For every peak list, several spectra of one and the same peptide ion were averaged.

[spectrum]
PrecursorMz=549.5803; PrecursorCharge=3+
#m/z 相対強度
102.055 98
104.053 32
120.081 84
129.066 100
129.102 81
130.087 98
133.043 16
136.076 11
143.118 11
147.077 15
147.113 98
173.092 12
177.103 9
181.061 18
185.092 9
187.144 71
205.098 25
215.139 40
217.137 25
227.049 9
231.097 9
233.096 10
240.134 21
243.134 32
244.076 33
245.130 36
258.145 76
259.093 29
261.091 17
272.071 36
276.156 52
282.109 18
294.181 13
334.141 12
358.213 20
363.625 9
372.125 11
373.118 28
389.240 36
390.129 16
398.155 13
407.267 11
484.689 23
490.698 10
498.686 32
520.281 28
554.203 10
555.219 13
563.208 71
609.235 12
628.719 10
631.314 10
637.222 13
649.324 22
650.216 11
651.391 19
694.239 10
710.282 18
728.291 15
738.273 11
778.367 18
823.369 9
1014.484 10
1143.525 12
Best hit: EC(+57.02)TLETLEEMLEK plus a sodium ion in place of a proton (+21.982 Da), site not determined
Certainty: 99%
Protein match: DNA-binding protein H-NS (hns, P0ACF8); Location: 20-32
Identified fragments: 102.055 a1, 104.053 imm M, 129.102 y1-H2O, 130.087 y1-NH3, 133.043 imm C(cam), 147.113 y1, 258.145 y2-H2O, 272.071 b2-H2O, 276.156 y2, 373.118 b3-H2O, 389.240 y3, 520.281 y4, 631.314 y5-H2O, 649.324 y5, 1014.484 y8, 1143.525 y9

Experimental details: The origin of the sample is Escherichia coli. Peptides were fragmented with HCD.